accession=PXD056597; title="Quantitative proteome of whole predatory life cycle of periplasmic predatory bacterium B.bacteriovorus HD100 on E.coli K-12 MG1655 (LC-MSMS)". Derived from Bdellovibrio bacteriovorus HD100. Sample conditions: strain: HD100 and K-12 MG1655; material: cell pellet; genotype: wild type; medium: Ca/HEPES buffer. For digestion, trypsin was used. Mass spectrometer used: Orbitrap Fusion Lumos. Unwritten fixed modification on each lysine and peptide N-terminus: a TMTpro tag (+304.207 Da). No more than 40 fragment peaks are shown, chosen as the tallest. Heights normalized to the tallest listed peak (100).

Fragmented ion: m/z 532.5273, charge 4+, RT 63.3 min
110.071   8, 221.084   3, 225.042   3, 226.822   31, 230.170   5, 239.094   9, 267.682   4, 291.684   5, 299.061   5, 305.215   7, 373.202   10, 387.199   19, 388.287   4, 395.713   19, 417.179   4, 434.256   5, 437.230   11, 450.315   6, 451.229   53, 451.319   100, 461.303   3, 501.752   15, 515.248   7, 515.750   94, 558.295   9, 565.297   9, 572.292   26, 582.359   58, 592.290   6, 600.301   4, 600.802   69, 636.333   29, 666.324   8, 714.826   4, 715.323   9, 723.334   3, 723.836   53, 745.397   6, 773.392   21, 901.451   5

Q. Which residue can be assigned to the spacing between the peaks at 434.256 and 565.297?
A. The match is methionine (M): gap 131.041, residue mass 131.040.

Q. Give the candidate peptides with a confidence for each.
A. EMAHQELGMDVMK (confidence 99%)

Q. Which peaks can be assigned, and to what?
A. 110.071 -> immonium H, 291.684 -> y2²⁺, 305.215 -> intact tag, 387.199 -> b4²⁺, 417.179 -> internal-LGMD, 434.256 -> b1, 451.229 -> b5²⁺, 451.319 -> y1, 515.750 -> b6²⁺, 565.297 -> b2, 572.292 -> b7²⁺, 582.359 -> y2, 592.290 -> b8-NH3²⁺, 600.802 -> b8²⁺, 636.333 -> b3, 666.324 -> b9²⁺, 714.826 -> b10-H2O²⁺, 715.323 -> b10-NH3²⁺, 723.836 -> b10²⁺, 745.397 -> a4, 773.392 -> b4, 901.451 -> b5

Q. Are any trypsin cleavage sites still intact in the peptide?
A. Missed cleavages: none.

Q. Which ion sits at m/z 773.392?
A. m/z 773.392: b4, the first 4 residues (EMAH), charge 1+.

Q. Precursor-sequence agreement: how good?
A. The error is -0.9 ppm, given a calculated m/z of 532.5278.

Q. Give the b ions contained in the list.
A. b1, b2, b3, b4, b5, b6, b7, b8, b9 and b10.